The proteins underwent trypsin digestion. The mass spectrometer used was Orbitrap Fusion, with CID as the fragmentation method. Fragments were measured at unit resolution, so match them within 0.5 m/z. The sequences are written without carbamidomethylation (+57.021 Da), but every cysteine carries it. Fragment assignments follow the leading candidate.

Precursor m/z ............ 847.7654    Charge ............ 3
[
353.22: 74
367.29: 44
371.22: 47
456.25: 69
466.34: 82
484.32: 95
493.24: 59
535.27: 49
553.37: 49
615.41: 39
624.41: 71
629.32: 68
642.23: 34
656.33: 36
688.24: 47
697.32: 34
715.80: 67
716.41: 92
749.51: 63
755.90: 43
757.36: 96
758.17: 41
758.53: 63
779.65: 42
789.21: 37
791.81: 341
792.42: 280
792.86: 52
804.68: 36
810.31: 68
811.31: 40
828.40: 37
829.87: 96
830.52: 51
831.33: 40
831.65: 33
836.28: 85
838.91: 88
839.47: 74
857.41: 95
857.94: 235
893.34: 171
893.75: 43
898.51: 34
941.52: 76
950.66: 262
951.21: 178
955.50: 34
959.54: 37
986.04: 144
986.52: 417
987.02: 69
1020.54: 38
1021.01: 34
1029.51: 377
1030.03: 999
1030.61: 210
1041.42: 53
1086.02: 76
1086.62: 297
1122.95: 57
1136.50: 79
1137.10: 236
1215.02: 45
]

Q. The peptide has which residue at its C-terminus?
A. That is arginine (R).

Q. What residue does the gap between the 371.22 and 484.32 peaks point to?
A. The gap amounts to 113.10; the matching residue is leucine or isoleucine (L/I) at residue mass 113.08.

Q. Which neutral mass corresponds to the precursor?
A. Computed: 2540.274 Da. Method: (m/z − 1.00728) × 3.

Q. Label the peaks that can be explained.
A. 353.22 is b_4-H2O | 371.22 is b_4 | 466.34 is b_5-H2O | 484.32 is b_5 | 553.37 is b_6-H2O | 624.41 is b_7-H2O | 642.23 is b_7 | 757.36 is b_8 | 758.17 is b_8 M+1 | 791.81 is y_13²⁺ | 828.40 is b_9 | 836.28 is b_16²⁺ | 857.41 is y_14²⁺ | 893.34 is y_15²⁺ | 950.66 is y_16²⁺ | 959.54 is b_10 | 986.04 is y_17²⁺ | 1029.51 is y_18²⁺ | 1086.02 is y_19²⁺

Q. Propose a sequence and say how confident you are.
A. IGVTLSADAMPLDQEERLEAVQR (confidence 0.99)

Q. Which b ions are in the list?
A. b4, b5, b7, b8, b9, b10 and b16.